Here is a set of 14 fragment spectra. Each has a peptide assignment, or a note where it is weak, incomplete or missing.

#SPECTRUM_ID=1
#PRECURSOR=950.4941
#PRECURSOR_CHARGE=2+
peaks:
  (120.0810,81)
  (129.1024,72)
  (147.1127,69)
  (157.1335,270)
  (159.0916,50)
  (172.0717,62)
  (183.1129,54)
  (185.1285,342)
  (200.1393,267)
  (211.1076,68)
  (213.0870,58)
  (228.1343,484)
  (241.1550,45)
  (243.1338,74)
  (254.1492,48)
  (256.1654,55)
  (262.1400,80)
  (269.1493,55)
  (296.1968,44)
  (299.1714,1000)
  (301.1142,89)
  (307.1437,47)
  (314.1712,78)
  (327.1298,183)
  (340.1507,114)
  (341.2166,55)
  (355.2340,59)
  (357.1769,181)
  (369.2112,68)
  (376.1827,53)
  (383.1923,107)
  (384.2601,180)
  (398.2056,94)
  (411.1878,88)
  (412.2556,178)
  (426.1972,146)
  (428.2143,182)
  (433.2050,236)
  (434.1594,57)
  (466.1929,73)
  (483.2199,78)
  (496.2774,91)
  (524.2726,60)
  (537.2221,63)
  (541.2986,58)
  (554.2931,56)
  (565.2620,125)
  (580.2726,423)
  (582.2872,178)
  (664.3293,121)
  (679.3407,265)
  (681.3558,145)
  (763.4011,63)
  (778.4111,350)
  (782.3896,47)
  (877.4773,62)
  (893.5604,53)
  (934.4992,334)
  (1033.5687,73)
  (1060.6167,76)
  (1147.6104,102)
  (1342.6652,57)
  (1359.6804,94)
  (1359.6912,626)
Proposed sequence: unassigned

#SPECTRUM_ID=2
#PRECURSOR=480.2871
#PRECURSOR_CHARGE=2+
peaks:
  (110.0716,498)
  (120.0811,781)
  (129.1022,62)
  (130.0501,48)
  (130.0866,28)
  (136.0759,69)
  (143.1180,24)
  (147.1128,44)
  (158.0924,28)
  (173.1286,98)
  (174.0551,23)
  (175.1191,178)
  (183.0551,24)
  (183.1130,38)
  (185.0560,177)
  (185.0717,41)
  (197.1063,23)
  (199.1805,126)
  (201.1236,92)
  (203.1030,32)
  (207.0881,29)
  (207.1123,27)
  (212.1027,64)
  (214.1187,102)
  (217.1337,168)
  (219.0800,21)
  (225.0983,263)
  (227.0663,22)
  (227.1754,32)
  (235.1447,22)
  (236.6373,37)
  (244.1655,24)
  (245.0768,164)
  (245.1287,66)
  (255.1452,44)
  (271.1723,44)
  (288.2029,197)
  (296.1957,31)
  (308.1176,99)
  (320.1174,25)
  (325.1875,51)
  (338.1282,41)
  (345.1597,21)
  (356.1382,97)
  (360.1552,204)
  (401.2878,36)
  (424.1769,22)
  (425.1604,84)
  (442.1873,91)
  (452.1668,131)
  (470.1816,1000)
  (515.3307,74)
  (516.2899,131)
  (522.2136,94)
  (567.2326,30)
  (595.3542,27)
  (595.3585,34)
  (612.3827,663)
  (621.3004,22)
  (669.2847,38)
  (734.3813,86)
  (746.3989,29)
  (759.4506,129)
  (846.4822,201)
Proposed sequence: LSFPNLIR
Certainty: 0.99
Annotated peaks: 120.0811 [imm F] | 612.3827 [y(5)+] | 846.4822 [y(7)+] | 288.2029 [y(2)+] | 175.1191 [y(1)+] | 759.4506 [y(6)+] | 173.1286 [a(2)+] | 201.1236 [b(2)+] | 515.3307 [y(4)+] | 325.1875 [internal-PNL] | 183.1130 [b(2)-H2O+] | 401.2878 [y(3)+] | 158.0924 [y(1)-NH3+] | 595.3542 [y(5)-NH3+]

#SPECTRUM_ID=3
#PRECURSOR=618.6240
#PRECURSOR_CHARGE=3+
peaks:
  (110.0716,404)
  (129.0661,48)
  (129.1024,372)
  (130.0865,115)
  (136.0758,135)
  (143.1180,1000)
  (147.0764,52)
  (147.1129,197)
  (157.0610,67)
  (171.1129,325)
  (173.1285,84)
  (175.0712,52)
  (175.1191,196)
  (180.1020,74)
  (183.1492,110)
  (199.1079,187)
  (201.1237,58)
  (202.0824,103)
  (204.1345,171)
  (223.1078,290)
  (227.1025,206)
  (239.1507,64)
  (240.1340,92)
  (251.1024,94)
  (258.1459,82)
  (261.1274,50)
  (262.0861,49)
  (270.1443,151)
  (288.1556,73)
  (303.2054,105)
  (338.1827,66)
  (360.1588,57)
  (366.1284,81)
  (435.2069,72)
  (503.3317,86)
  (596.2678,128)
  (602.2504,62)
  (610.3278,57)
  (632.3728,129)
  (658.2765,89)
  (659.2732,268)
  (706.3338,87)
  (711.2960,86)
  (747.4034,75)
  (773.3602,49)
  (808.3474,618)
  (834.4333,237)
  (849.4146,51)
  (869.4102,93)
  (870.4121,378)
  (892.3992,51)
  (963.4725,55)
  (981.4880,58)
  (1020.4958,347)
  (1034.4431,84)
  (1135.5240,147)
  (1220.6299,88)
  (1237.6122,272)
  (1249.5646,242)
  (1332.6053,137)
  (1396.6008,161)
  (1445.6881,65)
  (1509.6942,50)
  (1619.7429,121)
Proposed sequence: no confident match

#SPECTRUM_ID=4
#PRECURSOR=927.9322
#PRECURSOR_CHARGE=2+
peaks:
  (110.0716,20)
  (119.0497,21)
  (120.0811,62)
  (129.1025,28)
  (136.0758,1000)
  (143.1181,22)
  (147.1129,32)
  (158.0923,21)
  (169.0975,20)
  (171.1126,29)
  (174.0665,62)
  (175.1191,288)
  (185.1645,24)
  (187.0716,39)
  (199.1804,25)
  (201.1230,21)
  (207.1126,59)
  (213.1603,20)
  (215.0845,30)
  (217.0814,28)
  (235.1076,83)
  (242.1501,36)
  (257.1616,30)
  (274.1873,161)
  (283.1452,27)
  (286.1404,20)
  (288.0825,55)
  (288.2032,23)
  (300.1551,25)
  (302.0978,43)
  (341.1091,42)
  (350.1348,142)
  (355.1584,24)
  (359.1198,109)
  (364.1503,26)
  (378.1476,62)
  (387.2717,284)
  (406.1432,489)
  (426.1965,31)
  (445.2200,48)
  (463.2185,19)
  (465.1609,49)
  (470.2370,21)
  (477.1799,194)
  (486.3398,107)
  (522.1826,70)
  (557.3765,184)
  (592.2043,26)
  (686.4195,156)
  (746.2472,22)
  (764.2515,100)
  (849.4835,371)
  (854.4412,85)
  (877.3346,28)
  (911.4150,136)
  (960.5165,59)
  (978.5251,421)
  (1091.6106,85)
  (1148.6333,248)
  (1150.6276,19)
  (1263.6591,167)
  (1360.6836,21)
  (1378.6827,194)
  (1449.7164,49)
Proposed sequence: no reliable match

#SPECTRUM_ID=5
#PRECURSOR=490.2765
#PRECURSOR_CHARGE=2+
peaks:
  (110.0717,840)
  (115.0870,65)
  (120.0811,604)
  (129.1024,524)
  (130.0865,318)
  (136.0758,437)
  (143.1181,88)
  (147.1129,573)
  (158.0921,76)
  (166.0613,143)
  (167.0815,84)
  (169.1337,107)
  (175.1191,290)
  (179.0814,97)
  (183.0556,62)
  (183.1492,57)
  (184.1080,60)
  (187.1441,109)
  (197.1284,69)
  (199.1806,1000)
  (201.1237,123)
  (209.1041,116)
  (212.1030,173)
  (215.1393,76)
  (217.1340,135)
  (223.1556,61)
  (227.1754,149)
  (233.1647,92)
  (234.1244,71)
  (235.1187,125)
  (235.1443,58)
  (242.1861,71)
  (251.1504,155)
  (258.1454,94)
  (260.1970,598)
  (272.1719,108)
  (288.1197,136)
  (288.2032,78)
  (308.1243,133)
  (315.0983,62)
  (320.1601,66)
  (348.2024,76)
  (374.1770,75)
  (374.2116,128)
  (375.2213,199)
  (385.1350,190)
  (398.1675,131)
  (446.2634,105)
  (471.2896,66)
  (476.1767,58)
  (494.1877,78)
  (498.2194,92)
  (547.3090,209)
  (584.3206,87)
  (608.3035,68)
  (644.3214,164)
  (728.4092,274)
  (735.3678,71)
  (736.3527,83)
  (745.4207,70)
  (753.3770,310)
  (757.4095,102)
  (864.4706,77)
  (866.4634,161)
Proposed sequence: unknown

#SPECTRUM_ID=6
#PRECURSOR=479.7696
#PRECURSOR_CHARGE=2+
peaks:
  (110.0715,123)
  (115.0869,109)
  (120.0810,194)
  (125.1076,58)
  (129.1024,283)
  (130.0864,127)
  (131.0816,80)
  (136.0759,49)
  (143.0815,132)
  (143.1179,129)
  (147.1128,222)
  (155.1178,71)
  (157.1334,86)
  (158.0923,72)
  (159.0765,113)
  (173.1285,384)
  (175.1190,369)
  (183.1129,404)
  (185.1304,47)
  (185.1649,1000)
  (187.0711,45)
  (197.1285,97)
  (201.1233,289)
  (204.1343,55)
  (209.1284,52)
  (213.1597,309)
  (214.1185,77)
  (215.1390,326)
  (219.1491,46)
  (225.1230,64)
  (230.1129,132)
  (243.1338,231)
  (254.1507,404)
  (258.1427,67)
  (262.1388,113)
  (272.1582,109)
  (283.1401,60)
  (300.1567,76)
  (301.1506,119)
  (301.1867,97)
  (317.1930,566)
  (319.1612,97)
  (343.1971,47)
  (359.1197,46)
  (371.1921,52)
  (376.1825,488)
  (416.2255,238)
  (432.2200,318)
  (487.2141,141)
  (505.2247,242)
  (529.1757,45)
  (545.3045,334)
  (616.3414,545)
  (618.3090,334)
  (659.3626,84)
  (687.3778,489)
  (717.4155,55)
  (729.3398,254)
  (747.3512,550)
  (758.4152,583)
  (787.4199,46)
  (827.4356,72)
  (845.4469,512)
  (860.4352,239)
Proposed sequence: ALSAADLAAR
Certainty: 0.85
Could also be: something unlisted - 0.15
Annotated peaks: 317.1930 [y(3)+] | 616.3414 [y(6)+] | 687.3778 [y(7)+] | 254.1507 [b(3)-H2O+] | 175.1190 [y(1)+] | 545.3045 [y(5)+] | 230.1129 [internal-SAA] | 272.1582 [b(3)+] | 157.1334 [a(2)+] | 300.1567 [internal-ADL] | 158.0923 [y(1)-NH3+] | 371.1921 [internal-AADL] | 185.1304 [b(2)+] | 343.1971 [b(4)+]

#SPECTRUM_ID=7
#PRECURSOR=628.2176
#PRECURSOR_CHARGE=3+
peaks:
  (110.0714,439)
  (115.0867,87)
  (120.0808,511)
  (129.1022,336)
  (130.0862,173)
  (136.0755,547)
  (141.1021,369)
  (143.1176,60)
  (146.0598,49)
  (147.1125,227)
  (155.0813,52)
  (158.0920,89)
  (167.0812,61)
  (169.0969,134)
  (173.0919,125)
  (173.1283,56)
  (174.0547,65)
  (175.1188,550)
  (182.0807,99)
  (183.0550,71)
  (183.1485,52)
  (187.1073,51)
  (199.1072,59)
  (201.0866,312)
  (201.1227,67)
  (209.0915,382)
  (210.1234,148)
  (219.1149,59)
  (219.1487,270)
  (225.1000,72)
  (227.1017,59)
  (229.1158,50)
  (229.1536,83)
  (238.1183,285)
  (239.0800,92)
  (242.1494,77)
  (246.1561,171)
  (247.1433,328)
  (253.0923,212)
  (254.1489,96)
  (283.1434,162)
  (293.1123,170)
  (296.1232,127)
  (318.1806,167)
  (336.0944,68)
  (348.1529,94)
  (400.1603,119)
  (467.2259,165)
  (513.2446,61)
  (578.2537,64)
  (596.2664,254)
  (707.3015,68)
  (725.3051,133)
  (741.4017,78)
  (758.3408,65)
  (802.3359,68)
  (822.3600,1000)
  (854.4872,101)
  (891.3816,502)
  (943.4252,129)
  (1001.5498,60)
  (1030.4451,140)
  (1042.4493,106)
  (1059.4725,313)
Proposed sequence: not identified

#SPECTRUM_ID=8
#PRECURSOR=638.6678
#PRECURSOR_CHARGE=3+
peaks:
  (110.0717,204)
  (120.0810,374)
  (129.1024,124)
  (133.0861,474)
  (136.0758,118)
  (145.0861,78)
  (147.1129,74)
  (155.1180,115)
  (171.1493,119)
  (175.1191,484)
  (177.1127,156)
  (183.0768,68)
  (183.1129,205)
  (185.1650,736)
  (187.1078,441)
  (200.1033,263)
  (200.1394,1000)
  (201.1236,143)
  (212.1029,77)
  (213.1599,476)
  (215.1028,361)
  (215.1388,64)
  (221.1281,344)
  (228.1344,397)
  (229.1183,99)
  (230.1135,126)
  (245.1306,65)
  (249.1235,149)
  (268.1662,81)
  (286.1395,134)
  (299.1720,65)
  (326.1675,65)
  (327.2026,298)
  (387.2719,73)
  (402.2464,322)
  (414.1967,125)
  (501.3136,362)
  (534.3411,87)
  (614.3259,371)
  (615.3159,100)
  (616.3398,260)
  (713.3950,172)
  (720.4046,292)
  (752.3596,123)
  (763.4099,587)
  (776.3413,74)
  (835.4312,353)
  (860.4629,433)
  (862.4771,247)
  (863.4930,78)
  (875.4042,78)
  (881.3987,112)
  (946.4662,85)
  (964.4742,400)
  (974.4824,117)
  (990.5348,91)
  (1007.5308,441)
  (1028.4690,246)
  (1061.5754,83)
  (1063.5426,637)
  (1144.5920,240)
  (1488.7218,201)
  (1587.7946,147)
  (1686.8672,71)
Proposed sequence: unassigned

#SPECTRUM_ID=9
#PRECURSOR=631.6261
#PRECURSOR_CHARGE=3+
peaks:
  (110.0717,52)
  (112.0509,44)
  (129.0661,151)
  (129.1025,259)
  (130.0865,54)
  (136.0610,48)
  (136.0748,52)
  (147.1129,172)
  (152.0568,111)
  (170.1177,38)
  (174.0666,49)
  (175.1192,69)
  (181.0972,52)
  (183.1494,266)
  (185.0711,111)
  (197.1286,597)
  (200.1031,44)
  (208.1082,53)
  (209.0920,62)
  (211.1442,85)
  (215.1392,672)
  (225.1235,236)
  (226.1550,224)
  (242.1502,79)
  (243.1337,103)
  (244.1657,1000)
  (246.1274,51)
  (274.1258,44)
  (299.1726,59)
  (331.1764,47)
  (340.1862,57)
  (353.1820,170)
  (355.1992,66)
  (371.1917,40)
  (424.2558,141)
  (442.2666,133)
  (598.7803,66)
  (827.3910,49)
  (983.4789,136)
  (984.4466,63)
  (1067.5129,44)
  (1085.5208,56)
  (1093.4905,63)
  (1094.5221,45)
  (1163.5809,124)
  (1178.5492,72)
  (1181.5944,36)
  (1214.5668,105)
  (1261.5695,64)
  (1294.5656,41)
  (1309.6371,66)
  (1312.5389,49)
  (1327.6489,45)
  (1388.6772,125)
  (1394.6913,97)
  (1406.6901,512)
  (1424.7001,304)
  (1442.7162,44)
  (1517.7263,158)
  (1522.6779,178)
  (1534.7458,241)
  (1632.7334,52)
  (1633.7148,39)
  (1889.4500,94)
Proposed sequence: unknown

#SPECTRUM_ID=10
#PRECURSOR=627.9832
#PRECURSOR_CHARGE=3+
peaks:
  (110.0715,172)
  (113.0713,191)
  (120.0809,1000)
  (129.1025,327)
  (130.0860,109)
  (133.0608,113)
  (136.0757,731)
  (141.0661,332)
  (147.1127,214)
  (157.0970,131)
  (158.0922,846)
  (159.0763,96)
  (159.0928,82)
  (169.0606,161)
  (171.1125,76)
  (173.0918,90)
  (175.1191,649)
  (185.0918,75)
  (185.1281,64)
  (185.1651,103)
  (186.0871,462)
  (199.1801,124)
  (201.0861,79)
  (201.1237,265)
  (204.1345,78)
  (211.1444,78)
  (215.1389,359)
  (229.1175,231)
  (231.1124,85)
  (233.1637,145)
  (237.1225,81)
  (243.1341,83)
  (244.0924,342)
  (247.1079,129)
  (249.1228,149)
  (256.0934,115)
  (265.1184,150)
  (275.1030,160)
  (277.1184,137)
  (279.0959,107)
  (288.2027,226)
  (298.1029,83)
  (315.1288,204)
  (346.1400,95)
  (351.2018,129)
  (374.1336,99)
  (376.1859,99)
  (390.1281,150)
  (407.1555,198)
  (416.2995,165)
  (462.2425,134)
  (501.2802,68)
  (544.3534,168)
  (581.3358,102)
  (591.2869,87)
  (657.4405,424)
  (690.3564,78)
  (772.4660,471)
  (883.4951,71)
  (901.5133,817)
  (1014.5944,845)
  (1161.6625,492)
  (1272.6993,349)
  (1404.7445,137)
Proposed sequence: no reliable match

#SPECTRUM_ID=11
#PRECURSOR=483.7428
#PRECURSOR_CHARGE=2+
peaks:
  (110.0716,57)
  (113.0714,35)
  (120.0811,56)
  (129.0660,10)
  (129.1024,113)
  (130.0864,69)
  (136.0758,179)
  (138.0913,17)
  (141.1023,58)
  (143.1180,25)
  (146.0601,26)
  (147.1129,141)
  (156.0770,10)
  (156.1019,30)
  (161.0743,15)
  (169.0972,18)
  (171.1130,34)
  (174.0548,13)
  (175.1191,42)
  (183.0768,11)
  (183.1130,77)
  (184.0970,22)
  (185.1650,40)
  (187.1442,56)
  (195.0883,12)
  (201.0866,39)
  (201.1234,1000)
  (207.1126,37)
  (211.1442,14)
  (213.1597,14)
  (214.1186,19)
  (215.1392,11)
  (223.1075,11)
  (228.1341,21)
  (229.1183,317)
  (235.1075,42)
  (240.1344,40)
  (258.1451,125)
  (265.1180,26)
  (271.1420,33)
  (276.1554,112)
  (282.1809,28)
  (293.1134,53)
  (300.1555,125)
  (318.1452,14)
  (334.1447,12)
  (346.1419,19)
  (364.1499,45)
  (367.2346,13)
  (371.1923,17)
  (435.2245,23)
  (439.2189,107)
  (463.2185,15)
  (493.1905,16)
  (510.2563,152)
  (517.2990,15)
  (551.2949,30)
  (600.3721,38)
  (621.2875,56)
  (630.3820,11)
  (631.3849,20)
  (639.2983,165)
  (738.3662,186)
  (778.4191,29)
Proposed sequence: DLVEAYEK
Certainty: 0.95
Annotated peaks: 201.1234 [a(2)+] | 229.1183 [b(2)+] | 738.3662 [y(6)+] | 136.0758 [imm Y] | 639.2983 [y(5)+] | 510.2563 [y(4)+] | 147.1129 [y(1)+] | 258.1451 [y(2)-H2O+] | 300.1555 [internal-VEA] | 129.1024 [y(1)-H2O+] | 276.1554 [y(2)+] | 439.2189 [y(3)+] | 130.0864 [y(1)-NH3+] | 621.2875 [y(5)-H2O+] | 293.1134 [internal-YE] | 364.1499 [internal-EAY] | 235.1075 [internal-AY] | 185.1650 [internal-LV-CO] | 201.0866 [internal-EA] | 207.1126 [internal-AY-CO] | 265.1180 [internal-YE-CO] | 346.1419 [internal-EAY-H2O] | 493.1905 [internal-EAYE] | 463.2185 [internal-VEAY] | 213.1597 [internal-LV] | 183.0768 [internal-EA-H2O]

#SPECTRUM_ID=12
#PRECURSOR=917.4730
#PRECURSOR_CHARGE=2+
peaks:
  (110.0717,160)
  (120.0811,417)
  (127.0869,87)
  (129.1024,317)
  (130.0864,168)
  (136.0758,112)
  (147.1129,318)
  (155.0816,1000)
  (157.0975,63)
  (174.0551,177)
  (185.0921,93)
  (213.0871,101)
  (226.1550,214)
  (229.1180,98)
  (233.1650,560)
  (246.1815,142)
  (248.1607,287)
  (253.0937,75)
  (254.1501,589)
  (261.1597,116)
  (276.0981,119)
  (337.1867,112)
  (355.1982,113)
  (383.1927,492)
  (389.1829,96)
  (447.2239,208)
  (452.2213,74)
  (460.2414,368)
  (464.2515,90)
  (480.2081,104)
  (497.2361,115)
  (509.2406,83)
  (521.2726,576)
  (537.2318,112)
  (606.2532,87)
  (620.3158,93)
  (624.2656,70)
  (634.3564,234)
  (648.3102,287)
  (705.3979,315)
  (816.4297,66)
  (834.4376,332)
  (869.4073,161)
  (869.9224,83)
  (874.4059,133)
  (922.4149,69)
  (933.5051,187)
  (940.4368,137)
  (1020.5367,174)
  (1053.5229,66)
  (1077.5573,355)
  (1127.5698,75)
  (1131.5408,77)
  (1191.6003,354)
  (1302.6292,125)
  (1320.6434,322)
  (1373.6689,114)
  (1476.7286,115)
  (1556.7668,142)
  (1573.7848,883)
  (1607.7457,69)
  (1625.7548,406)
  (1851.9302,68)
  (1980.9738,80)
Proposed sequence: no peptide assigned

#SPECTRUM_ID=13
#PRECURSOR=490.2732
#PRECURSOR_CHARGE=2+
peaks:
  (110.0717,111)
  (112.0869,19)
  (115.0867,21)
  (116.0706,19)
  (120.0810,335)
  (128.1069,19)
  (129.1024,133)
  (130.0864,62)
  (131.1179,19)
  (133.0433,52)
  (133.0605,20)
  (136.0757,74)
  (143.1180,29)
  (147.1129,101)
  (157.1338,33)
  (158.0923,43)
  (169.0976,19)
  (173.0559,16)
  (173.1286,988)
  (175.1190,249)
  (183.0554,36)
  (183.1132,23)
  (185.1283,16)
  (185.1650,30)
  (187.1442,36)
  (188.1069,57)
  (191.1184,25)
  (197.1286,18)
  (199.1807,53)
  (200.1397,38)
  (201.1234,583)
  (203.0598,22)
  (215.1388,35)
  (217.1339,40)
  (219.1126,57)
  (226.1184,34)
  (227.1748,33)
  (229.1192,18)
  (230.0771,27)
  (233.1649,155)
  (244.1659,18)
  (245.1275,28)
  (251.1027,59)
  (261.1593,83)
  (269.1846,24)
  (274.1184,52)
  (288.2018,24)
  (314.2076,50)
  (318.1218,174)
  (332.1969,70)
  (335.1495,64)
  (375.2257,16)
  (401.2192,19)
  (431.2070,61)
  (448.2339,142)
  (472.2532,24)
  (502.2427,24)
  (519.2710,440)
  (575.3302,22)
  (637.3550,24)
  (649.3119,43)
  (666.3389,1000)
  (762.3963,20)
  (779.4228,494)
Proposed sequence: SLIFALC(cam)R
Certainty: 0.95
Annotated peaks: 666.3389 [y(5)+] | 173.1286 [a(2)+] | 201.1234 [b(2)+] | 779.4228 [y(6)+] | 519.2710 [y(4)+] | 120.0810 [imm F] | 175.1190 [y(1)+] | 318.1218 [y(2)-NH3+] | 233.1649 [internal-IF-CO] | 448.2339 [y(3)+] | 261.1593 [internal-IF] | 332.1969 [internal-IFA] | 335.1495 [y(2)+] | 431.2070 [y(3)-NH3+] | 219.1126 [internal-FA] | 199.1807 [internal-LI-CO] | 133.0433 [imm C(cam)] | 314.2076 [b(3)+] | 649.3119 [y(5)-NH3+] | 158.0923 [y(1)-NH3+] | 227.1748 [internal-LI] | 157.1338 [internal-AL-CO] | 191.1184 [internal-FA-CO] | 502.2427 [y(4)-NH3+] | 183.1132 [b(2)-H2O+] | 762.3963 [y(6)-NH3+] | 112.0869 [imm R-NH3] | 185.1283 [internal-AL]

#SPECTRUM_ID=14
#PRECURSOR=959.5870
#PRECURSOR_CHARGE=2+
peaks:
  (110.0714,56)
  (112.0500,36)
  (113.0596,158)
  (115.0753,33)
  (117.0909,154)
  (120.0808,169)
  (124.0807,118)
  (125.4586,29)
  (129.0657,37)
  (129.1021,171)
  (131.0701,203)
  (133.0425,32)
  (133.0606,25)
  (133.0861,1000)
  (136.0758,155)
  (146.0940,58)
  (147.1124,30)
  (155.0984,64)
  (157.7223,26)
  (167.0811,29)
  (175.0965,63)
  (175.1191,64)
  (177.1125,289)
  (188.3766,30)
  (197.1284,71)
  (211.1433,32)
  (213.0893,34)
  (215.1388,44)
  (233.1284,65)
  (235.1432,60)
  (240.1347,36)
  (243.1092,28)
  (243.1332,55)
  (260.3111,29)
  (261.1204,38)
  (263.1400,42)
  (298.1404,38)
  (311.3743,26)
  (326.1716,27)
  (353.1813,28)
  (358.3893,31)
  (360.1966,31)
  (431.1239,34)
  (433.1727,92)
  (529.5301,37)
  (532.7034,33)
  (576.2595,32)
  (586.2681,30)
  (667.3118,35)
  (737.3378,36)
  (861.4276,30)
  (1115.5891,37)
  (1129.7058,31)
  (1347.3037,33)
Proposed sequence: no reliable match

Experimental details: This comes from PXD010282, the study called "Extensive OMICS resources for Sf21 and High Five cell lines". Species in the dataset: Spodoptera frugiperda and Trichoplusia ni. Protease used: trypsin. Fragment peaks have been charge-reduced to 1+ wherever their charge could be determined.